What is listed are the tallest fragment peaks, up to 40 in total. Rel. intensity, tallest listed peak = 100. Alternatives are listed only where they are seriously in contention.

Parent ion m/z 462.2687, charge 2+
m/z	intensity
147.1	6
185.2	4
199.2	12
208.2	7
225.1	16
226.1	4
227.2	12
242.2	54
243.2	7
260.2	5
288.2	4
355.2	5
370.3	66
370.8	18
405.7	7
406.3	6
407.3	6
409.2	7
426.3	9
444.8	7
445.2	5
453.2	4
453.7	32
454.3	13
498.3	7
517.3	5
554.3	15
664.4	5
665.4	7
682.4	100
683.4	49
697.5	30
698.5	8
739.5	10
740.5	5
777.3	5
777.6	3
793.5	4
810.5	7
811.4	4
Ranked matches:
1. LQQFFLK (99%)
PTMs: none
Elemental formula: C46H70N10O10
Mass error: -5.2 ppm
Bond coverage: 6 of 6
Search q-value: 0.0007
Protein: Calmodulin (AB1Y20_001329, A0AB34KD48)
Position in protein: 455-461
Species: Prymnesium parvum
Precursor neutral mass: 922.523 Da
Stretches of unproven order: none
Matched peaks: 682.4 [y5] | 370.3 [b3] | 242.2 [b2] | 683.4 [y5 13C] | 453.7 [p-H2O++] | 225.1 [b2-NH3] | 554.3 [y4] | 810.5 [y6] | 665.4 [y5-NH3] | 407.3 [y3] | 147.1 [y1] | 664.4 [b5] | 517.3 [b4] | 260.2 [y2] | 811.4 [y6 13C] | 793.5 [y6-NH3]

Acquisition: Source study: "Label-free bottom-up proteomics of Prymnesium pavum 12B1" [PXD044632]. The sample under study is from Prymnesium parvum. The sample: strain: 12B1; material: lyophilized cell pellet; extract: tryptic peptides (urea/SDS lysate). Digestion: trypsin. Fragmentation was carried out by CID, with Orbitrap Fusion as the instrument. Fragment masses are of low resolution, good to about 0.5 m/z.